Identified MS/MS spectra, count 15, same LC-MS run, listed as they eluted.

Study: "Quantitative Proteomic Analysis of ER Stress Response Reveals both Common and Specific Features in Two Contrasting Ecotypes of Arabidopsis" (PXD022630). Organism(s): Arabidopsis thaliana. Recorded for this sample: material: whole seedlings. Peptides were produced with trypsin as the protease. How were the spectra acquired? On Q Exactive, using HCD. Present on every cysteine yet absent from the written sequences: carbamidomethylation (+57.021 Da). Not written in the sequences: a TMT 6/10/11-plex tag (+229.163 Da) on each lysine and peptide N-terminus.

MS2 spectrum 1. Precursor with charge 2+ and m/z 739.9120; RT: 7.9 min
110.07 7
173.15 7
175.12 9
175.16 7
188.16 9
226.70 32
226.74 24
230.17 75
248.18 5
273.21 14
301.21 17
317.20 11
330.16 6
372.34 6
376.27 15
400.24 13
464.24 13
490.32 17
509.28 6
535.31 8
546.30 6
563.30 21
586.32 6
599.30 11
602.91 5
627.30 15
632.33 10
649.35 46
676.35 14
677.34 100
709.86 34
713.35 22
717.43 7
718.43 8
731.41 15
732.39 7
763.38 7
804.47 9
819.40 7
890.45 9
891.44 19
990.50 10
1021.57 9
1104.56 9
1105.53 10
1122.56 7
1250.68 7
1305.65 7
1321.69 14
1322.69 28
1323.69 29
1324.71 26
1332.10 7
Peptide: ATGSESGAVNK - probable
Molecular formula: C56[13C]8H109N15[15N]2O22
Share of listed intensity explained: 23%
Backbone bonds with an ion: 8 of 10
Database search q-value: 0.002
Observed mass: 1477.809 Da
Annotated peaks:
110.07 7 none
173.15 7 none
175.12 9 none
175.16 7 none
188.16 9 none
226.70 32 none
226.74 24 none
230.17 75 tag ion
248.18 5 none
273.21 14 a1
301.21 17 b1
317.20 11 none
330.16 6 none
372.34 6 none
376.27 15 y1
400.24 13 none
464.24 13 none
490.32 17 y2
509.28 6 none
535.31 8 none
546.30 6 b4
563.30 21 none
586.32 6 none
599.30 11 none
602.91 5 none
627.30 15 none
632.33 10 none
649.35 46 none
676.35 14 none
677.34 100 none
709.86 34 none
713.35 22 none
717.43 7 y5
718.43 8 none
731.41 15 precursor-NH3++
732.39 7 none
763.38 7 none
804.47 9 y6
819.40 7 b7
890.45 9 b8
891.44 19 none
990.50 10 none
1021.57 9 none
1104.56 9 none
1105.53 10 none
1122.56 7 none
1250.68 7 none
1305.65 7 none
1321.69 14 none
1322.69 28 none
1323.69 29 none
1324.71 26 none
1332.10 7 none

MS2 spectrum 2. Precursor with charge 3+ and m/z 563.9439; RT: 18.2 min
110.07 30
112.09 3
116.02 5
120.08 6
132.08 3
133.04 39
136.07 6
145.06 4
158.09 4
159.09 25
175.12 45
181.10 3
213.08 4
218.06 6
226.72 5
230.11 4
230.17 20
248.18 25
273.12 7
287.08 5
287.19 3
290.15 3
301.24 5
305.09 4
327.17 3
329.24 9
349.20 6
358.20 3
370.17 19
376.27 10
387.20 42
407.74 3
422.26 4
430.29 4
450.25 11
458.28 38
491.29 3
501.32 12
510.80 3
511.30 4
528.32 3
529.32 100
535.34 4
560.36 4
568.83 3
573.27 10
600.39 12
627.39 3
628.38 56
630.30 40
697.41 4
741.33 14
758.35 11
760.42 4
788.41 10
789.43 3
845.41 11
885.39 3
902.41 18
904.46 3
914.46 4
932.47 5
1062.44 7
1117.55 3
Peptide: VEAVCGSQGWPDR - confident
Molecular formula: C69[13C]4H113N20[15N]O23S
Share of listed intensity explained: 79%
Backbone bonds with an ion: 11 of 12
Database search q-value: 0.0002
Observed mass: 1688.810 Da
Annotated peaks:
110.07 30 none
112.09 3 imm R-NH3
116.02 5 none
120.08 6 none
132.08 3 none
133.04 39 imm C(cam)
136.07 6 none
145.06 4 int(GS)
158.09 4 y1-NH3
159.09 25 imm W
175.12 45 y1
181.10 3 none
213.08 4 int(PD)
218.06 6 int(CG)
226.72 5 none
230.11 4 none
230.17 20 tag ion
248.18 25 none
273.12 7 y2-NH3
287.08 5 int(CGS-H2O)
287.19 3 none
290.15 3 y2
301.24 5 a1
305.09 4 int(CGS)
327.17 3 none
329.24 9 b1
349.20 6 none
358.20 3 none
370.17 19 y3-NH3
376.27 10 none
387.20 42 y3
407.74 3 none
422.26 4 none
430.29 4 a2
450.25 11 none
458.28 38 b2
491.29 3 none
501.32 12 a3
510.80 3 none
511.30 4 b3-H2O
528.32 3 none
529.32 100 b3
535.34 4 none
560.36 4 none
568.83 3 none
573.27 10 y4
600.39 12 a4
627.39 3 none
628.38 56 b4
630.30 40 y5
697.41 4 none
741.33 14 y6-NH3
758.35 11 y6
760.42 4 a5
788.41 10 b5
789.43 3 b5 13C
845.41 11 precursor++
885.39 3 none
902.41 18 y8
904.46 3 a7
914.46 4 b7-H2O
932.47 5 b7
1062.44 7 y9
1117.55 3 b9

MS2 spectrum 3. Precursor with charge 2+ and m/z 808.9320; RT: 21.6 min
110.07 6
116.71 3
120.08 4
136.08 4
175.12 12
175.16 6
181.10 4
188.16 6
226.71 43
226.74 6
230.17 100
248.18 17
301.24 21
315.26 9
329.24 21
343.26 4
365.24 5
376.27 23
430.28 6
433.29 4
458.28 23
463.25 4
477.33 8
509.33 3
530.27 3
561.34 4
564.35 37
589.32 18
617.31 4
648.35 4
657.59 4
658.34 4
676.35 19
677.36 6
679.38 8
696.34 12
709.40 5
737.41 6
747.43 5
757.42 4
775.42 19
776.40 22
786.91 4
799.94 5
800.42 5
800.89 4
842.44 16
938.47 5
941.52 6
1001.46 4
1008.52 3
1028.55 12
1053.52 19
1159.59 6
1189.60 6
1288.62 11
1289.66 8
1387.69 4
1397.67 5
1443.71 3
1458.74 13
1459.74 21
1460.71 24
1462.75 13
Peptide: VEMSVYDSTK - confident
Molecular formula: C65[13C]8H119N13[15N]2O23S
Share of listed intensity explained: 58%
Backbone bonds with an ion: 9 of 9
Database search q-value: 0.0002
Observed mass: 1615.849 Da
Annotated peaks:
110.07 6 none
116.71 3 none
120.08 4 none
136.08 4 imm Y
175.12 12 none
175.16 6 none
181.10 4 none
188.16 6 none
226.71 43 none
226.74 6 none
230.17 100 tag ion
248.18 17 none
301.24 21 a1
315.26 9 none
329.24 21 b1
343.26 4 none
365.24 5 none
376.27 23 y1
430.28 6 a2
433.29 4 none
458.28 23 b2
463.25 4 none
477.33 8 y2
509.33 3 none
530.27 3 none
561.34 4 none
564.35 37 y3
589.32 18 b3
617.31 4 none
648.35 4 a4
657.59 4 none
658.34 4 b4-H2O
676.35 19 b4
677.36 6 b4 13C
679.38 8 y4
696.34 12 none
709.40 5 none
737.41 6 none
747.43 5 a5
757.42 4 b5-H2O
775.42 19 b5
776.40 22 none
786.91 4 none
799.94 5 precursor-H2O++
800.42 5 precursor-NH3++
800.89 4 none
842.44 16 y5
938.47 5 b6
941.52 6 y6
1001.46 4 none
1008.52 3 none
1028.55 12 y7
1053.52 19 b7
1159.59 6 y8
1189.60 6 none
1288.62 11 y9
1289.66 8 none
1387.69 4 none
1397.67 5 none
1443.71 3 none
1458.74 13 none
1459.74 21 none
1460.71 24 none
1462.75 13 none

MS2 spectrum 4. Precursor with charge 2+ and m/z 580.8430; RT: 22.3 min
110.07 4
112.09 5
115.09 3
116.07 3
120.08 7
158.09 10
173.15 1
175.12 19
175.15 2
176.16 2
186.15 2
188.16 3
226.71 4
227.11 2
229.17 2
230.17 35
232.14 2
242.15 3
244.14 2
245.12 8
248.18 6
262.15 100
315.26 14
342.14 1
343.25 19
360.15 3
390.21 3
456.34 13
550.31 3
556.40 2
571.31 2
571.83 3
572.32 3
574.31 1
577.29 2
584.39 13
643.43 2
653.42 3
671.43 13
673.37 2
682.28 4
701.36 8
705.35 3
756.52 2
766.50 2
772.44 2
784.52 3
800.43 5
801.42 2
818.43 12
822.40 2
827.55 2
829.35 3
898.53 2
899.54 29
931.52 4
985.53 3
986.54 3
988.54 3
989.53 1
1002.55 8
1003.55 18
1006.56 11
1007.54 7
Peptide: ILQSLDSR - confident
Molecular formula: C47[13C]4H90N13[15N]O16
Share of listed intensity explained: 69%
Backbone bonds with an ion: 6 of 7
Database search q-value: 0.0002
Observed mass: 1159.671 Da
Annotated peaks:
110.07 4 none
112.09 5 imm R-NH3
115.09 3 none
116.07 3 none
120.08 7 none
158.09 10 y1-NH3
173.15 1 none
175.12 19 y1
175.15 2 none
176.16 2 none
186.15 2 none
188.16 3 none
226.71 4 none
227.11 2 none
229.17 2 none
230.17 35 tag ion
232.14 2 none
242.15 3 int(LQ)
244.14 2 y2-H2O
245.12 8 y2-NH3
248.18 6 none
262.15 100 y2
315.26 14 a1
342.14 1 none
343.25 19 b1
360.15 3 y3-NH3
390.21 3 none
456.34 13 b2
550.31 3 none
556.40 2 a3
571.31 2 none
571.83 3 none
572.32 3 precursor-NH3++
574.31 1 none
577.29 2 y5
584.39 13 b3
643.43 2 a4
653.42 3 b4-H2O
671.43 13 b4
673.37 2 none
682.28 4 none
701.36 8 none
705.35 3 y6
756.52 2 none
766.50 2 b5-H2O
772.44 2 none
784.52 3 none
800.43 5 y7-H2O
801.42 2 y7-H2O 13C
818.43 12 y7
822.40 2 none
827.55 2 none
829.35 3 none
898.53 2 none
899.54 29 b6
931.52 4 none
985.53 3 none
986.54 3 none
988.54 3 none
989.53 1 none
1002.55 8 none
1003.55 18 none
1006.56 11 none
1007.54 7 none

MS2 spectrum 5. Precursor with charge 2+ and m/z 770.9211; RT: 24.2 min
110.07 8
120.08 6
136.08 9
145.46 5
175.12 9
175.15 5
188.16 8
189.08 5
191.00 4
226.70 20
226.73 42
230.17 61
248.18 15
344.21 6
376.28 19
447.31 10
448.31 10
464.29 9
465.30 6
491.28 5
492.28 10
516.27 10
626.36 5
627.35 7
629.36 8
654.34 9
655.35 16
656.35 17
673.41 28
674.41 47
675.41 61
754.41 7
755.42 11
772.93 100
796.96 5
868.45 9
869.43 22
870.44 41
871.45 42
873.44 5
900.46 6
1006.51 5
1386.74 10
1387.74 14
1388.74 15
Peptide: GGFYVDPEAK - probable
Molecular formula: C66[13C]8H111N13[15N]2O20
Share of listed intensity explained: 21%
Backbone bonds with an ion: 6 of 9
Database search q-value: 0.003
Observed mass: 1539.828 Da
Annotated peaks:
110.07 8 none
120.08 6 imm F
136.08 9 imm Y
145.46 5 none
175.12 9 none
175.15 5 none
188.16 8 none
189.08 5 none
191.00 4 none
226.70 20 none
226.73 42 none
230.17 61 tag ion
248.18 15 none
344.21 6 b2
376.28 19 y1
447.31 10 y2
448.31 10 none
464.29 9 none
465.30 6 none
491.28 5 b3
492.28 10 none
516.27 10 none
626.36 5 none
627.35 7 none
629.36 8 none
654.34 9 b4
655.35 16 none
656.35 17 none
673.41 28 y4
674.41 47 none
675.41 61 none
754.41 7 none
755.42 11 none
772.93 100 none
796.96 5 none
868.45 9 b6
869.43 22 none
870.44 41 none
871.45 42 none
873.44 5 none
900.46 6 none
1006.51 5 none
1386.74 10 none
1387.74 14 none
1388.74 15 none

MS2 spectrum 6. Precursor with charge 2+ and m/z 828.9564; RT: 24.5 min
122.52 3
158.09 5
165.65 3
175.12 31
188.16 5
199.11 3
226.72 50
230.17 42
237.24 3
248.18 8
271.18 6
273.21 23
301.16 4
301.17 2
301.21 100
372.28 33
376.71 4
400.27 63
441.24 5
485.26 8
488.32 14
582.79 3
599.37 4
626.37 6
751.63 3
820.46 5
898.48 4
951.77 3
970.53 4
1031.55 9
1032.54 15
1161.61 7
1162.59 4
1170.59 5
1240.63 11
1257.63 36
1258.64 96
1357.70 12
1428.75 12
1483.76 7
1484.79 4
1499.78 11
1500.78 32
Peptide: AVPEGSQAAESLLR - probable
Molecular formula: C68[13C]4H122N19[15N]O24
Share of listed intensity explained: 52%
Backbone bonds with an ion: 6 of 13
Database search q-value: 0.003
Source protein: Acetyl-coenzyme A carboxylase carboxyl transferase subunit beta, chloroplastic (accD, P56765)
Location: 443-456
Observed mass: 1655.898 Da
Annotated peaks:
122.52 3 none
158.09 5 y1-NH3
165.65 3 none
175.12 31 y1
188.16 5 none
199.11 3 none
226.72 50 none
230.17 42 tag ion
237.24 3 none
248.18 8 none
271.18 6 y2-NH3
273.21 23 a1
301.16 4 none
301.17 2 none
301.21 100 b1
372.28 33 a2
376.71 4 none
400.27 63 b2
441.24 5 none
485.26 8 none
488.32 14 y4
582.79 3 none
599.37 4 none
626.37 6 b4
751.63 3 none
820.46 5 none
898.48 4 b7
951.77 3 none
970.53 4 none
1031.55 9 y10
1032.54 15 none
1161.61 7 none
1162.59 4 none
1170.59 5 none
1240.63 11 none
1257.63 36 y12
1258.64 96 none
1357.70 12 none
1428.75 12 none
1483.76 7 none
1484.79 4 none
1499.78 11 none
1500.78 32 none

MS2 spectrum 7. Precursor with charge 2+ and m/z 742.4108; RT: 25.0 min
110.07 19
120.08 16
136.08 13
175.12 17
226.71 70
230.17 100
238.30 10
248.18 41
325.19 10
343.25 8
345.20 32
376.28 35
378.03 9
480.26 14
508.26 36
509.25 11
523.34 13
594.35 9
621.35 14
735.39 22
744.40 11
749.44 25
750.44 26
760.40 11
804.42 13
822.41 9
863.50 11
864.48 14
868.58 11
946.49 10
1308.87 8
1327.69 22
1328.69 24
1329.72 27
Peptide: DYINPEFK - confident
Molecular formula: C64[13C]8H108N12[15N]2O19
Share of listed intensity explained: 44%
Backbone bonds with an ion: 5 of 7
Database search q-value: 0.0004
Source protein: Trifunctional UDP-glucose 4,6-dehydratase/UDP-4-keto-6-deoxy-D-glucose 3,5-epimerase/UDP-4-keto-L-rhamnose-reductase RHM1 (RHM1, Q9SYM5)
Location: 610-617
Observed mass: 1482.807 Da
Annotated peaks:
110.07 19 none
120.08 16 imm F
136.08 13 imm Y
175.12 17 none
226.71 70 none
230.17 100 tag ion
238.30 10 none
248.18 41 none
325.19 10 int(INP)
343.25 8 none
345.20 32 b1
376.28 35 y1
378.03 9 none
480.26 14 a2
508.26 36 b2
509.25 11 none
523.34 13 none
594.35 9 none
621.35 14 b3
735.39 22 b4
744.40 11 none
749.44 25 y4
750.44 26 none
760.40 11 none
804.42 13 none
822.41 9 none
863.50 11 none
864.48 14 none
868.58 11 none
946.49 10 none
1308.87 8 none
1327.69 22 none
1328.69 24 none
1329.72 27 none

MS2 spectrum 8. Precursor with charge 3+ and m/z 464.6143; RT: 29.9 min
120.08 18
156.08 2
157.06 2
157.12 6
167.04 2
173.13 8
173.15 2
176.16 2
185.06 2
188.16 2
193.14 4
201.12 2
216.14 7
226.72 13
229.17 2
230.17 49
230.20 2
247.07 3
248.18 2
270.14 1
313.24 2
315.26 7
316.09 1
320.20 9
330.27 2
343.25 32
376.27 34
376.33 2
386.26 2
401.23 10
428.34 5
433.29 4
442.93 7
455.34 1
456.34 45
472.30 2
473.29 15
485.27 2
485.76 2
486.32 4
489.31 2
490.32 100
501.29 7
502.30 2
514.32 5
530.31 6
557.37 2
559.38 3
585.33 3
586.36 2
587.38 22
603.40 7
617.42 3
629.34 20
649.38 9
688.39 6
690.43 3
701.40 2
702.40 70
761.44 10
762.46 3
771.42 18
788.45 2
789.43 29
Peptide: LIMDSINK - confident
Molecular formula: C56[13C]8H112N12[15N]2O17S
Share of listed intensity explained: 70%
Backbone bonds with an ion: 7 of 7
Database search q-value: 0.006
Observed mass: 1390.821 Da
Annotated peaks:
120.08 18 none
156.08 2 none
157.06 2 none
157.12 6 none
167.04 2 none
173.13 8 int(SI-CO)
173.15 2 none
176.16 2 none
185.06 2 none
188.16 2 none
193.14 4 none
201.12 2 int(SI)
216.14 7 none
226.72 13 none
229.17 2 none
230.17 49 tag ion
230.20 2 none
247.07 3 int(MD)
248.18 2 none
270.14 1 none
313.24 2 none
315.26 7 a1
316.09 1 none
320.20 9 none
330.27 2 none
343.25 32 b1
376.27 34 y1
376.33 2 none
386.26 2 none
401.23 10 none
428.34 5 a2
433.29 4 none
442.93 7 none
455.34 1 none
456.34 45 b2
472.30 2 y2-H2O
473.29 15 y2-NH3
485.27 2 none
485.76 2 none
486.32 4 none
489.31 2 none
490.32 100 y2
501.29 7 none
502.30 2 none
514.32 5 none
530.31 6 none
557.37 2 none
559.38 3 a3
585.33 3 none
586.36 2 none
587.38 22 b3
603.40 7 y3
617.42 3 none
629.34 20 none
649.38 9 none
688.39 6 none
690.43 3 y4
701.40 2 none
702.40 70 b4
761.44 10 a5
762.46 3 none
771.42 18 b5-H2O
788.45 2 none
789.43 29 b5

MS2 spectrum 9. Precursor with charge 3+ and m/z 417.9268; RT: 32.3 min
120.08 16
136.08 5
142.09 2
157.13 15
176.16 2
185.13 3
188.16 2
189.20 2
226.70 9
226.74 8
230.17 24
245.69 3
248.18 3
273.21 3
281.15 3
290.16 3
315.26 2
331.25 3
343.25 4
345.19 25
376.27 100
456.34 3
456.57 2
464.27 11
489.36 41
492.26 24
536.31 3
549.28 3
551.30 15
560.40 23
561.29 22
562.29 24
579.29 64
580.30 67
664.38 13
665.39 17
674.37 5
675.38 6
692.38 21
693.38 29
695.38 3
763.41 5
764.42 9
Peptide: DFSLALK - confident
Molecular formula: C53[13C]8H100N10[15N]2O15
Share of listed intensity explained: 66%
Backbone bonds with an ion: 6 of 6
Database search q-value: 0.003
Observed mass: 1250.759 Da
Annotated peaks:
120.08 16 imm F
136.08 5 none
142.09 2 none
157.13 15 int(LA-CO)
176.16 2 none
185.13 3 int(LA)
188.16 2 none
189.20 2 none
226.70 9 none
226.74 8 none
230.17 24 tag ion
245.69 3 none
248.18 3 none
273.21 3 none
281.15 3 none
290.16 3 none
315.26 2 none
331.25 3 none
343.25 4 none
345.19 25 b1
376.27 100 y1
456.34 3 none
456.57 2 none
464.27 11 a2
489.36 41 y2
492.26 24 b2
536.31 3 none
549.28 3 none
551.30 15 a3
560.40 23 y3
561.29 22 b3-H2O
562.29 24 none
579.29 64 b3
580.30 67 none
664.38 13 a4
665.39 17 none
674.37 5 b4-H2O
675.38 6 none
692.38 21 b4
693.38 29 none
695.38 3 none
763.41 5 b5
764.42 9 none

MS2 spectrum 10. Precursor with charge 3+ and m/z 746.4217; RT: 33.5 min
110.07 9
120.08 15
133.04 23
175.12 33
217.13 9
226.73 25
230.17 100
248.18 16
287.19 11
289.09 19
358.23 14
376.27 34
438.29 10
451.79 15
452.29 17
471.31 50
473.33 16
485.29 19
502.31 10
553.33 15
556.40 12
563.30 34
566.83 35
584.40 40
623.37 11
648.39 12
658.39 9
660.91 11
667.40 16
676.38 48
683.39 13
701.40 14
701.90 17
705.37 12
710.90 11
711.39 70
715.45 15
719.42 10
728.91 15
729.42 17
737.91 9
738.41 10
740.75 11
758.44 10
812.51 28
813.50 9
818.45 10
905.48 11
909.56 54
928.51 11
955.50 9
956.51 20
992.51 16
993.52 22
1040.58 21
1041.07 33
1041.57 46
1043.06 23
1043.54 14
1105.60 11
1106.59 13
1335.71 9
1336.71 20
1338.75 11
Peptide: SKVETELSSICSGILR - confident
Molecular formula: C90[13C]8H171N23[15N]2O31S
Share of listed intensity explained: 26%
Backbone bonds with an ion: 8 of 15
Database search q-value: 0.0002
Source protein: 14-3-3-like protein G-BOX factor 14 kappa (GRF8, P48348)
Location: 93-108
Observed mass: 2236.243 Da
Annotated peaks:
110.07 9 none
120.08 15 none
133.04 23 imm C(cam)
175.12 33 y1
217.13 9 none
226.73 25 none
230.17 100 tag ion
248.18 16 none
287.19 11 none
289.09 19 none
358.23 14 none
376.27 34 none
438.29 10 none
451.79 15 b4++
452.29 17 none
471.31 50 none
473.33 16 none
485.29 19 none
502.31 10 b5++
553.33 15 none
556.40 12 none
563.30 34 none
566.83 35 b6++
584.40 40 none
623.37 11 b7++
648.39 12 none
658.39 9 none
660.91 11 none
667.40 16 none
676.38 48 none
683.39 13 none
701.40 14 b9-H2O++
701.90 17 b9-H2O++ 13C
705.37 12 y6
710.90 11 none
711.39 70 none
715.45 15 none
719.42 10 none
728.91 15 none
729.42 17 none
737.91 9 none
738.41 10 none
740.75 11 precursor-NH3+++
758.44 10 none
812.51 28 none
813.50 9 none
818.45 10 y7
905.48 11 y8
909.56 54 none
928.51 11 none
955.50 9 none
956.51 20 none
992.51 16 y9
993.52 22 none
1040.58 21 none
1041.07 33 none
1041.57 46 none
1043.06 23 none
1043.54 14 none
1105.60 11 y10
1106.59 13 y10 13C
1335.71 9 none
1336.71 20 none
1338.75 11 none

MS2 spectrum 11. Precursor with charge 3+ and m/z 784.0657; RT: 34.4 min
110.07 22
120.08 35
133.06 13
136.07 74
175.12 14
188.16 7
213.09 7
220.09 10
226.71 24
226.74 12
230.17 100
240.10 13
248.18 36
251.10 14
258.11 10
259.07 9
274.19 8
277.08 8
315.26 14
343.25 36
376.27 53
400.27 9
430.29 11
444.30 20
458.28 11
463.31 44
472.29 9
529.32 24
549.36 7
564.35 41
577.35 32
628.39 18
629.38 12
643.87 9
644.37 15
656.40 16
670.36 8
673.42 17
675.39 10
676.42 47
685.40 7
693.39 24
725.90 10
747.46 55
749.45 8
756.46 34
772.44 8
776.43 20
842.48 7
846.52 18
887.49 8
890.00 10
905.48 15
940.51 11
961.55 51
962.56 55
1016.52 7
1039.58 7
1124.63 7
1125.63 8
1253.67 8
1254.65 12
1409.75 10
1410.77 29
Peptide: LSFVAVDYEQEM[Oxidation]ETSK - confident
Molecular formula: C98[13C]8H166N20[15N]2O35S
Share of listed intensity explained: 60%
Backbone bonds with an ion: 11 of 15
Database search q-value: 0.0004
Observed mass: 2349.175 Da
Annotated peaks:
110.07 22 none
120.08 35 imm F
133.06 13 none
136.07 74 imm Y
175.12 14 none
188.16 7 none
213.09 7 none
220.09 10 none
226.71 24 none
226.74 12 none
230.17 100 tag ion
240.10 13 int(EQ-H2O)
248.18 36 none
251.10 14 none
258.11 10 int(EQ)
259.07 9 int(EM[Oxidation]-H2O)
274.19 8 none
277.08 8 int(EM[Oxidation])
315.26 14 a1
343.25 36 b1
376.27 53 y1
400.27 9 none
430.29 11 b2
444.30 20 none
458.28 11 none
463.31 44 y2
472.29 9 none
529.32 24 none
549.36 7 a3
564.35 41 y3
577.35 32 b3
628.39 18 none
629.38 12 none
643.87 9 none
644.37 15 none
656.40 16 none
670.36 8 none
673.42 17 none
675.39 10 y4-H2O
676.42 47 b4
685.40 7 none
693.39 24 y4
725.90 10 none
747.46 55 b5
749.45 8 none
756.46 34 none
772.44 8 none
776.43 20 y5-CH4SO
842.48 7 none
846.52 18 b6
887.49 8 none
890.00 10 none
905.48 15 y6-CH4SO
940.51 11 none
961.55 51 b7
962.56 55 b7 13C
1016.52 7 none
1039.58 7 none
1124.63 7 none
1125.63 8 none
1253.67 8 none
1254.65 12 none
1409.75 10 none
1410.77 29 none

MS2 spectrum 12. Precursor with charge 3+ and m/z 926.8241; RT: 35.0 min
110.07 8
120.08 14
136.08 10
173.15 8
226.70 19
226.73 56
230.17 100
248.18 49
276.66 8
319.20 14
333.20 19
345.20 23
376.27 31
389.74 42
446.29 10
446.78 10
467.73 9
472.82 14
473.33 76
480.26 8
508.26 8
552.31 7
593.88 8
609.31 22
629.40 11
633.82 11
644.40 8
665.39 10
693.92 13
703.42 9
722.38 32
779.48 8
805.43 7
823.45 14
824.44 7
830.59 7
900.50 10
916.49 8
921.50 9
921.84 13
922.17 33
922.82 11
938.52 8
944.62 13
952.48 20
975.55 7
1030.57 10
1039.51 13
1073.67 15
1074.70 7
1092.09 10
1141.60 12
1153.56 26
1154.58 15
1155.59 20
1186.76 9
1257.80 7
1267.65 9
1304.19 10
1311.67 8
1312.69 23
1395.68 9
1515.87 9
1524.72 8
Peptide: GAHGIIIVYDVTDEESFNNVK - probable
Molecular formula: C119[13C]8H198N28[15N]2O39
Share of listed intensity explained: 26%
Backbone bonds with an ion: 6 of 20
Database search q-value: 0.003
Observed mass: 2777.450 Da
Annotated peaks:
110.07 8 imm H
120.08 14 imm F
136.08 10 imm Y
173.15 8 none
226.70 19 none
226.73 56 none
230.17 100 tag ion
248.18 49 none
276.66 8 b4++
319.20 14 none
333.20 19 b5++
345.20 23 none
376.27 31 y1
389.74 42 b6++
446.29 10 b7++
446.78 10 b7++ 13C
467.73 9 none
472.82 14 none
473.33 76 none
480.26 8 none
508.26 8 none
552.31 7 b4
593.88 8 none
609.31 22 none
629.40 11 none
633.82 11 none
644.40 8 none
665.39 10 b5
693.92 13 none
703.42 9 y4
722.38 32 none
779.48 8 none
805.43 7 none
823.45 14 none
824.44 7 none
830.59 7 none
900.50 10 none
916.49 8 none
921.50 9 none
921.84 13 none
922.17 33 none
922.82 11 none
938.52 8 none
944.62 13 none
952.48 20 none
975.55 7 none
1030.57 10 none
1039.51 13 none
1073.67 15 none
1074.70 7 none
1092.09 10 none
1141.60 12 none
1153.56 26 none
1154.58 15 none
1155.59 20 none
1186.76 9 none
1257.80 7 none
1267.65 9 none
1304.19 10 none
1311.67 8 none
1312.69 23 none
1395.68 9 none
1515.87 9 none
1524.72 8 none

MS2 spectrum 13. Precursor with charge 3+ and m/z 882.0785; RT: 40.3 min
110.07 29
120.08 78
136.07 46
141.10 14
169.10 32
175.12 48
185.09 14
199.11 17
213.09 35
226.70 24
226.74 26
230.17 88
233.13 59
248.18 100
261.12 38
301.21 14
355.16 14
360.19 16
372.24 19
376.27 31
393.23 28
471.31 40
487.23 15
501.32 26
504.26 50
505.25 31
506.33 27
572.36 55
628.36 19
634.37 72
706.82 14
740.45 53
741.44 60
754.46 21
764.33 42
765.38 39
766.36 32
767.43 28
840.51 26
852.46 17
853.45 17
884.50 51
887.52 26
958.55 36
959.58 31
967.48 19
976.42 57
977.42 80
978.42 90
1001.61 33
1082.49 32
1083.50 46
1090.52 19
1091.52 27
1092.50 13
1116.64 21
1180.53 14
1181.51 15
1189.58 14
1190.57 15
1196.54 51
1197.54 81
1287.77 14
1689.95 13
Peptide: YLQMSDDNPYVIPDMEPTMR - confident
Molecular formula: C112[13C]4H179N26[15N]O37S3
Share of listed intensity explained: 28%
Backbone bonds with an ion: 10 of 19
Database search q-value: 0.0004
Observed mass: 2643.214 Da
Annotated peaks:
110.07 29 none
120.08 78 none
136.07 46 imm Y
141.10 14 none
169.10 32 none
175.12 48 y1
185.09 14 none
199.11 17 none
213.09 35 none
226.70 24 none
226.74 26 none
230.17 88 tag ion
233.13 59 none
248.18 100 none
261.12 38 none
301.21 14 none
355.16 14 none
360.19 16 int(PYV)
372.24 19 none
376.27 31 none
393.23 28 b1
471.31 40 none
487.23 15 y4-NH3
501.32 26 none
504.26 50 y4
505.25 31 y4 13C
506.33 27 none
572.36 55 none
628.36 19 none
634.37 72 b3
706.82 14 none
740.45 53 none
741.44 60 none
754.46 21 none
764.33 42 y6
765.38 39 none
766.36 32 none
767.43 28 none
840.51 26 none
852.46 17 b5
853.45 17 b5 13C
884.50 51 none
887.52 26 none
958.55 36 none
959.58 31 none
967.48 19 b6
976.42 57 y8
977.42 80 none
978.42 90 none
1001.61 33 none
1082.49 32 b7
1083.50 46 none
1090.52 19 none
1091.52 27 none
1092.50 13 none
1116.64 21 none
1180.53 14 none
1181.51 15 none
1189.58 14 none
1190.57 15 none
1196.54 51 b8
1197.54 81 none
1287.77 14 none
1689.95 13 none

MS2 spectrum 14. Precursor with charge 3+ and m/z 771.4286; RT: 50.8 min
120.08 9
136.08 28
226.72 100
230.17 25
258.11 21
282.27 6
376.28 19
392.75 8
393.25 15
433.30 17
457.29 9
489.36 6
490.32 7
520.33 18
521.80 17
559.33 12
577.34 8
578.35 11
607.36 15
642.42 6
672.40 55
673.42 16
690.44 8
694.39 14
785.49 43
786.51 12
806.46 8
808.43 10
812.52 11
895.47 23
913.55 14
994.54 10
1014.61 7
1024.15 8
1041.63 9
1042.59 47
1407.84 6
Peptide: LESLLQELYVSNSSSGK - confident
Molecular formula: C96[13C]8H172N22[15N]2O34
Share of listed intensity explained: 60%
Backbone bonds with an ion: 13 of 16
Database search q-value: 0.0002
Observed mass: 2311.264 Da
Annotated peaks:
120.08 9 none
136.08 28 imm Y
226.72 100 none
230.17 25 tag ion
258.11 21 int(QE)
282.27 6 none
376.28 19 y1
392.75 8 none
393.25 15 none
433.30 17 y2
457.29 9 none
489.36 6 none
490.32 7 none
520.33 18 y3
521.80 17 none
559.33 12 b3
577.34 8 none
578.35 11 none
607.36 15 y4
642.42 6 none
672.40 55 b4
673.42 16 b4 13C
690.44 8 none
694.39 14 y5
785.49 43 b5
786.51 12 none
806.46 8 none
808.43 10 y6
812.52 11 none
895.47 23 y7
913.55 14 b6
994.54 10 y8
1014.61 7 a7
1024.15 8 none
1041.63 9 none
1042.59 47 b7
1407.84 6 none

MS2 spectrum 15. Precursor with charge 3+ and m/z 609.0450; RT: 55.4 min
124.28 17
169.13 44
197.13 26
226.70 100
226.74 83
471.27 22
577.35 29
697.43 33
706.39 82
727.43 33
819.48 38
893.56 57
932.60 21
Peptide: YALELLPVILPQAR - probable
Molecular formula: C84[13C]4H146N19[15N]O21
Share of listed intensity explained: 56%
Backbone bonds with an ion: 6 of 13
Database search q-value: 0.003
Observed mass: 1824.113 Da
Annotated peaks:
124.28 17 none
169.13 44 int(PV-CO)
197.13 26 int(PV)
226.70 100 none
226.74 83 none
471.27 22 y4
577.35 29 b3
697.43 33 y6
706.39 82 b4
727.43 33 none
819.48 38 b5
893.56 57 y8
932.60 21 none